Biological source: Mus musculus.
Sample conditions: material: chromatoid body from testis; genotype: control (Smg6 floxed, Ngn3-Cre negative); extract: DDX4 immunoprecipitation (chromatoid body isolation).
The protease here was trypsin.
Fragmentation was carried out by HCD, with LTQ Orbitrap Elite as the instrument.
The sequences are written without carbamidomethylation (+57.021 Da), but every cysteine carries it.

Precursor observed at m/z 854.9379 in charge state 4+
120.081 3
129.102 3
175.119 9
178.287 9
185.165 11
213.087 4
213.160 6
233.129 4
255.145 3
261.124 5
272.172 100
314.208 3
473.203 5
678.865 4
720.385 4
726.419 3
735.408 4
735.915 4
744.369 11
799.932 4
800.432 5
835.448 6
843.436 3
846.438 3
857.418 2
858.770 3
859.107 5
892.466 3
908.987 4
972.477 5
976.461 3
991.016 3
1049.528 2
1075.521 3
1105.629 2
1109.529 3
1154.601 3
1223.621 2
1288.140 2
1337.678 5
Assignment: VITFHKKEPFELEAFYTNLHEVPYPDPR - near certain
Modifications: none
Precursor mass error: -0.5 ppm
Explained intensity: 83%
Backbone bonds with an ion: 14 of 27
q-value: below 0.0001
Organism: Mus musculus
Measured neutral mass: 3415.722 Da
Fragment matches:
mz,ion
120.081,Imm-F
175.119,y1
185.165,a2
213.087,internal-PD
213.160,b2
233.129,internal-PY-CO
255.145,y2-NH3
261.124,internal-PY
272.172,y2
314.208,b3
473.203,internal-PYPD
678.865,b11++
726.419,b6
735.408,b12++
735.915,b12++ isotope
744.369,y6
799.932,b13++
800.432,b13++ isotope
835.448,b14++
843.436,y7
858.770,b21+++
859.107,b21+++ isotope
908.987,b15++
972.477,y8
1109.529,y9
1154.601,b19++